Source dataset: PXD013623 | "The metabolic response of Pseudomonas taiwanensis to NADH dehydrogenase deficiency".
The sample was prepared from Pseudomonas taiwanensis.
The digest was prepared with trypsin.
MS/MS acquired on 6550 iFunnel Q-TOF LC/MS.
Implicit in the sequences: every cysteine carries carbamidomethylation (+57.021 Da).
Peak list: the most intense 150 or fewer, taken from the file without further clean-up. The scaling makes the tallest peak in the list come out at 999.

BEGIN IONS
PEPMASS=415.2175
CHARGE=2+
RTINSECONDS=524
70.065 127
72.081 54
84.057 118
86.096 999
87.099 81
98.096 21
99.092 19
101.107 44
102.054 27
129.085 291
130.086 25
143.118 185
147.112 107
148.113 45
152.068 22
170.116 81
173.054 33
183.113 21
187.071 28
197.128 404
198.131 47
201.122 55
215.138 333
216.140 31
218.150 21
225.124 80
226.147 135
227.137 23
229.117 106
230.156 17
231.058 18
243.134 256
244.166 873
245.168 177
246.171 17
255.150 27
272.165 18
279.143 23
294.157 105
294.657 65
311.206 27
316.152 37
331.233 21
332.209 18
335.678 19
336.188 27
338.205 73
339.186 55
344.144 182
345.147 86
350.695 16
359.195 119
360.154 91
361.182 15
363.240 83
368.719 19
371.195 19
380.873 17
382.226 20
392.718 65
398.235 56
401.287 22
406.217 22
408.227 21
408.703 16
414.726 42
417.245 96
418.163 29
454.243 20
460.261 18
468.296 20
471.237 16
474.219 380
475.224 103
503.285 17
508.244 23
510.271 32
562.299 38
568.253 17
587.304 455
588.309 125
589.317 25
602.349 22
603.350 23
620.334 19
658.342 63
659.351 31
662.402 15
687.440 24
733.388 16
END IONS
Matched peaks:
* 147.11 = y1
* 244.17 = y2
* 359.20 = y3
* 474.22 = y4
* 587.30 = y5
* 294.16 = y5²⁺
* 350.70 = y6²⁺
* 243.13 = b2
* 471.24 = b4
* 130.09 = y1-NH3
* 227.14 = y2-NH3
* 225.12 = b2-H2O
* 338.21 = b3-H2O
* 568.25 = b5-H2O
* 102.05 = a1
* 215.14 = a2
* 406.22 = precursor-H2O²⁺
* 201.12 = int. LD-CO
* 229.12 = int. LD
* 344.14 = int. LDD
* 70.07 = Imm-P
* 86.10 = Imm-L/I
* 101.11 = Imm-K
* 87.10 = Imm-L/I+i
* 216.14 = a2+i
* 245.17 = y2+i
* 246.17 = y2+2i
* 294.66 = y5²⁺+i
* 345.15 = int. LDD+i
* 475.22 = y4+i
* 588.31 = y5+i
* 589.32 = y5+2i
Suggested sequence: EILDDPK
Confidence: 0.99
PTMs: none; Chemical formula: C36H60N8O14; Calculated monoisotopic mass: 828.4229 Da; Precursor mass error: -3.0 ppm; Bond coverage: 6 of 6; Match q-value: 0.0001; From protein: Small ribosomal subunit protein uS7 (rpsG, A0A7L9GI80); Position in protein: 11-17; Residues the ladder does not order: none